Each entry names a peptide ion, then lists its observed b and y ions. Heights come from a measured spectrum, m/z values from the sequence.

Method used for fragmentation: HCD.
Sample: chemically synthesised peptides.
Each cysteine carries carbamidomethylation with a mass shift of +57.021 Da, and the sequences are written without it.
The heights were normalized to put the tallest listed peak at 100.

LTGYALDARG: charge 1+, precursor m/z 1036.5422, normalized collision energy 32
215.139 2 b2
232.140 3 y2
303.178 100 y3
418.204 4 y4
435.224 2 b4
506.261 7 b5
531.289 2 y5
602.326 2 y6
619.345 3 b6
734.372 3 b7
805.409 3 b8
822.410 4 y8
961.510 6 b9

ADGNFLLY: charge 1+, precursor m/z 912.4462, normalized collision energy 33
187.071 12 b2
244.093 5 b3
295.165 21 y2
358.136 48 b4
505.204 100 b5
618.288 54 b6
731.372 12 b7

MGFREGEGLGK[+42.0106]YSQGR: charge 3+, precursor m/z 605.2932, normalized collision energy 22
175.119 2 y1
189.069 2 b2
232.140 9 y2
305.651 10 y5++
360.199 9 y3
390.704 14 y6++
404.176 3 b7++
419.214 32 y7++
432.687 5 b8++
447.231 49 y4
475.756 12 y8++
489.229 14 b9++
492.239 2 b4
504.267 7 y9++
517.740 7 b10++
597.299 1 y11++
602.793 69 b11++
610.294 100 y5
621.281 2 b5
661.820 2 y12++
678.303 2 b6
684.324 19 b12++
727.840 6 b13++
739.871 2 y13++
780.400 14 y6
791.870 5 b14++
807.345 9 b7
813.405 5 y14++
820.380 2 b15++
837.421 50 y7
841.916 28 y15++
864.367 21 b8
950.505 1 y8
977.451 28 b9
1007.527 2 y9
1034.472 9 b10
1204.578 9 b11

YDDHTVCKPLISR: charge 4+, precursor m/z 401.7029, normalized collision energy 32
175.119 12 y1
262.151 19 y2
266.095 1 b4++
279.098 1 b2
293.190 43 y5++
357.237 4 y6++
375.235 45 y3
404.229 6 y10+++
437.252 7 y7++
442.571 3 y11+++
480.914 11 y12+++
486.787 3 y8++
488.319 34 y4
531.183 1 b4
537.310 6 y9++
585.372 100 y5
605.840 1 y10++
713.467 4 y6
873.497 3 y7